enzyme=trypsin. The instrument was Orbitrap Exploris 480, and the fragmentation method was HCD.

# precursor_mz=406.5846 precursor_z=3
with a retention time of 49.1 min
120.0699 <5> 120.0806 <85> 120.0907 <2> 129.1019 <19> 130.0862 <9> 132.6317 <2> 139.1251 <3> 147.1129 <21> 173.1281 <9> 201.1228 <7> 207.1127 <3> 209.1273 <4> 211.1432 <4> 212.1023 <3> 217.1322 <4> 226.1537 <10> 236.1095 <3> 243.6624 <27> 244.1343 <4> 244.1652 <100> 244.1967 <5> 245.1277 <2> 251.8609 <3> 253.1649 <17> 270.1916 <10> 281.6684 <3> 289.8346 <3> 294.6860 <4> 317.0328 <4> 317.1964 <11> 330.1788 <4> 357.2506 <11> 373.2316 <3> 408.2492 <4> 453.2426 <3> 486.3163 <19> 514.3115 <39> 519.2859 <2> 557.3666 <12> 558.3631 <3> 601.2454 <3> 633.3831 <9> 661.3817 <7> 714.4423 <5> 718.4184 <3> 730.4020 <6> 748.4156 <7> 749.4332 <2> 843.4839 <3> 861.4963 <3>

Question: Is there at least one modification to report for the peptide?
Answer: No, none.

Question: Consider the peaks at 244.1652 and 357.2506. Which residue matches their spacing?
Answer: Measured gap 113.0854 versus residue mass 113.0841: a match to leucine or isoleucine (L/I).

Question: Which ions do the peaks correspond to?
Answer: 147.1129 (y1) | 244.1652 (y2) | 357.2506 (y3) | 557.3666 (y5) | 270.1916 (b2) | 514.3115 (b4) | 661.3817 (b5) | 748.4156 (b6) | 861.4963 (b7) | 129.1019 (y1-H2O) | 130.0862 (y1-NH3) | 226.1537 (y2-H2O) | 253.1649 (b2-NH3) | 730.4020 (b6-H2O) | 843.4839 (b7-H2O) | 486.3163 (a4) | 633.3831 (a5) | 173.1281 (int SL-CO) | 201.1228 (int SL) | 211.1432 (int IP) | 217.1322 (int PF-CO) | 245.1277 (int PF) | 120.0806 (immonium F)

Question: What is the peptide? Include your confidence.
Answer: LRPFFSLIPK
Reliability: confident

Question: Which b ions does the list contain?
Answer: b2, b4, b5, b6 and b7.

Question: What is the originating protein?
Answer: 26S proteasome non-ATPase regulatory subunit 11 homolog (RPN6, Q9LP45), residues 70 to 79; it is shared, with other genes numbering 1.

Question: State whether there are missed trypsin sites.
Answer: No missed cleavages.

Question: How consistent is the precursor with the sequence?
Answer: The calculated m/z is 406.5850, so the error is -1.0 ppm.